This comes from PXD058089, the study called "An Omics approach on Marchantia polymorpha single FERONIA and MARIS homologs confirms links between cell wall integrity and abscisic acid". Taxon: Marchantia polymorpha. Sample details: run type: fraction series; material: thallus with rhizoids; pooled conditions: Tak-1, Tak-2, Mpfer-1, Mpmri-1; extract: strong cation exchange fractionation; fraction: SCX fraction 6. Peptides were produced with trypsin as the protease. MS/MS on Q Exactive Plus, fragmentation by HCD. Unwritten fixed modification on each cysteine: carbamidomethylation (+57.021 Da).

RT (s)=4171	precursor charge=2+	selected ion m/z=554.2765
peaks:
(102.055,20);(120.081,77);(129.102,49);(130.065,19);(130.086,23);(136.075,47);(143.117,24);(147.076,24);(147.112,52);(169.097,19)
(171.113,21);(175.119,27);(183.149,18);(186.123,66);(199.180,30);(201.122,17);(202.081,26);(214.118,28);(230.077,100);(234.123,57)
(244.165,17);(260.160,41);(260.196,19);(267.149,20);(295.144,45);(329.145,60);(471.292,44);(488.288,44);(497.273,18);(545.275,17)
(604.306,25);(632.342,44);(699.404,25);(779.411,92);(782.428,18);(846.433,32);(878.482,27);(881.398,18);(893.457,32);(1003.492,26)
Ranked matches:
1. NDVFGSPMLK (almost certain)
Modified residues: none
Elemental formula: C49H78N12O15S
Calculated monoisotopic mass: 1106.5430 Da
Error: -4.1 ppm
Explained intensity: 45%
Bonds covered: 6 of 9
Source protein: Granulins domain-containing protein (AXG93_1409s1010, A0A176WIZ1)
Protein positions: 431-440
Taxon: Marchantia polymorpha
Measured neutral mass: 1106.538 Da
Order taken from the database: N1-D2, G5-S6, P7-M8
Interpreted peaks:
120.081,imm F
129.102,y1-18
130.086,y1-17
147.112,y1
202.081,a2
230.077,b2
260.196,y2
329.145,b3
488.288,y4
545.275,precursor-18(2+)
632.342,y6
779.411,y7
878.482,y8